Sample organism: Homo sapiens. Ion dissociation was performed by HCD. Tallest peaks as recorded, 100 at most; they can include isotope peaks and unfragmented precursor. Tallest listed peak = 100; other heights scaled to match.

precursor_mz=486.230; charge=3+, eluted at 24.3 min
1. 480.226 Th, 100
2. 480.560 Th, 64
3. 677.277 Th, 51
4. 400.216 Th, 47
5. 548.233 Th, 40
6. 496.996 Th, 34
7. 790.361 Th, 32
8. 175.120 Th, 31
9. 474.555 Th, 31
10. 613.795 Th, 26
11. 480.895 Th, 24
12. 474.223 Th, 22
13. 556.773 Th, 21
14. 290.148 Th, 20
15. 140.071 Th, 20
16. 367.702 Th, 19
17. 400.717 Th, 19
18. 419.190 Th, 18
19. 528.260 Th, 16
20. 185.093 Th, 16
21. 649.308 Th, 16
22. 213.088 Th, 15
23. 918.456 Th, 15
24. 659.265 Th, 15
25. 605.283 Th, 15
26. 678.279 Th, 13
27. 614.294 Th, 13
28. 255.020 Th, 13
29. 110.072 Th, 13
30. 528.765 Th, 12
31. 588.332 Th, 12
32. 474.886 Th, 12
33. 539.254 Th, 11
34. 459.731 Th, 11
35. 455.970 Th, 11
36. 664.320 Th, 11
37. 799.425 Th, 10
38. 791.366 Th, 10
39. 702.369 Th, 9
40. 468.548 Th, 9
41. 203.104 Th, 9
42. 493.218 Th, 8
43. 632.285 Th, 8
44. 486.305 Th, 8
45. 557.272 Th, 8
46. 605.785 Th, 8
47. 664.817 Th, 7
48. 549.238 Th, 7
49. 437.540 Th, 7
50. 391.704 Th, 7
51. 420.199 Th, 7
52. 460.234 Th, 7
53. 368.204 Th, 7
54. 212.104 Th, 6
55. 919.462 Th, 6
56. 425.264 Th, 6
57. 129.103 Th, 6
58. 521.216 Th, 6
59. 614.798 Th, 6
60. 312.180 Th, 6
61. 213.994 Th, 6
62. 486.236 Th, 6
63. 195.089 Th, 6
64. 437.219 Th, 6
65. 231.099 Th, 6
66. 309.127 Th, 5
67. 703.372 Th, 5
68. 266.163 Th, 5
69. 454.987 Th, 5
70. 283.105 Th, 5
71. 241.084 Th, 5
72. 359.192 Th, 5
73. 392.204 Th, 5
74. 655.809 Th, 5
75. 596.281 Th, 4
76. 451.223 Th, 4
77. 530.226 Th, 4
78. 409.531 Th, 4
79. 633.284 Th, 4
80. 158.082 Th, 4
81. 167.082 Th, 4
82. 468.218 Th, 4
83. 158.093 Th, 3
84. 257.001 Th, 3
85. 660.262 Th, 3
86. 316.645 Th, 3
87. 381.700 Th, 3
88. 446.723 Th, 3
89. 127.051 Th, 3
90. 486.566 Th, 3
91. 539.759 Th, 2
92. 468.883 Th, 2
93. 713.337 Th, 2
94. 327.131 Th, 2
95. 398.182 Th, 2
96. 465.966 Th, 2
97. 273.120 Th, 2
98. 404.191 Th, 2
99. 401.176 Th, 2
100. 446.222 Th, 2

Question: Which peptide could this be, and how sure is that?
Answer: ETNGHKIEEEDR (very high, 99%)

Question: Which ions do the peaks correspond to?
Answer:
480.226: p-H2O+++
480.560: p-H2O+++ isotope
677.277: y5
548.233: y4
790.361: y6
175.120: y1
613.795: y10++
480.895: p-H2O+++ 2nd isotope
556.773: y9++
290.148: y2
419.190: y3
528.260: y8++
649.308: b6-H2O
213.088: b2-H2O
918.456: y7
659.265: y5-H2O
605.283: y10-NH3++
678.279: y5 isotope
614.294: y10++ isotope
110.072: H immonium
528.765: y8++ isotope
459.731: y7++
664.320: y11++
791.366: y6 isotope
203.104: a2
557.272: y9++ isotope
605.785: y10-NH3++ isotope
664.817: y11++ isotope
549.238: y4 isotope
460.234: y7++ isotope
919.462: y7 isotope
521.216: b5-H2O
614.798: y10++ 2nd isotope
195.089: int GH
231.099: b2
266.163: int HK
655.809: y11-NH3++
451.223: y7-NH3++
530.226: y4-H2O
409.531: y10+++
158.093: y1-NH3
381.700: b7-H2O++
327.131: b3-H2O
273.120: y2-NH3
401.176: y3-H2O
446.222: b8-H2O++